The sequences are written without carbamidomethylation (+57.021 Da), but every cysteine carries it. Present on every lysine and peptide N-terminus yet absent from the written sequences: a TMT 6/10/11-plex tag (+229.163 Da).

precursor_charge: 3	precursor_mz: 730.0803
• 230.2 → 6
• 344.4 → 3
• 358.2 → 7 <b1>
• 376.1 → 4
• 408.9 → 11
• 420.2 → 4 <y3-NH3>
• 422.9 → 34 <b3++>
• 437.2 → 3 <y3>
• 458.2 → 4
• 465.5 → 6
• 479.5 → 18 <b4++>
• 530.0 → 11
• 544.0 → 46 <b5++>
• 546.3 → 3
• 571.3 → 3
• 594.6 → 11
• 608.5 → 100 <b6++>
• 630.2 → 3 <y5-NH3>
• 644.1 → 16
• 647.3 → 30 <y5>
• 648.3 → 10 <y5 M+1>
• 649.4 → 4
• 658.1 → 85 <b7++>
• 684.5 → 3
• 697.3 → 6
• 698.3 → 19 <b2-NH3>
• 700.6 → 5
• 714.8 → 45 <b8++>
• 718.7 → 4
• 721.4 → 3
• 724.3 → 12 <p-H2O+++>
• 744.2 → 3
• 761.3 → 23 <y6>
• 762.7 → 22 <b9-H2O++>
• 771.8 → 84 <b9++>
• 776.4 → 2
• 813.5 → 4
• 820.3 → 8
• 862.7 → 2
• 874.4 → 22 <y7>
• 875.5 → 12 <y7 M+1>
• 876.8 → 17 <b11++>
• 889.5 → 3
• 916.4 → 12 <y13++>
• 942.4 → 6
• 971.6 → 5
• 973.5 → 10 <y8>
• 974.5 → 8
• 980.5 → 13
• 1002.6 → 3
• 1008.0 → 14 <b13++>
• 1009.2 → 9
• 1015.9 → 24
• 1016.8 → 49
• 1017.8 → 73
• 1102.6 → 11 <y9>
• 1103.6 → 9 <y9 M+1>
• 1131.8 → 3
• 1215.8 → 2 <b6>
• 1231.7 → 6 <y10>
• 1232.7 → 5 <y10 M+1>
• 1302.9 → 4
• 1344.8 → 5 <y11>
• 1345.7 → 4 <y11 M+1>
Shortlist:
1. QKELEEVINPIMMR	very strong, 99%
Molecular formula: C90[13C]8H168N22[15N]2O27S2
Intensity explained: 68%
Backbone bonds with an ion: 10 of 13
Taxon: Paratrimastix pyriformis
Observed mass: 2187.219 Da
Residues the ladder does not order: K2-E3, P10-I11

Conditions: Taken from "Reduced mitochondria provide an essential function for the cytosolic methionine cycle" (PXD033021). Sample source (organism): Paratrimastix pyriformis. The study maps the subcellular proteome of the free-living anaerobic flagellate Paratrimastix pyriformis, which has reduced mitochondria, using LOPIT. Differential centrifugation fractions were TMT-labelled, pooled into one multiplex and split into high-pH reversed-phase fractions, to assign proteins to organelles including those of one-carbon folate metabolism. The digesting enzyme was trypsin. These are CID spectra acquired on Orbitrap Fusion. MS2 resolution: low (0.5 m/z tolerance).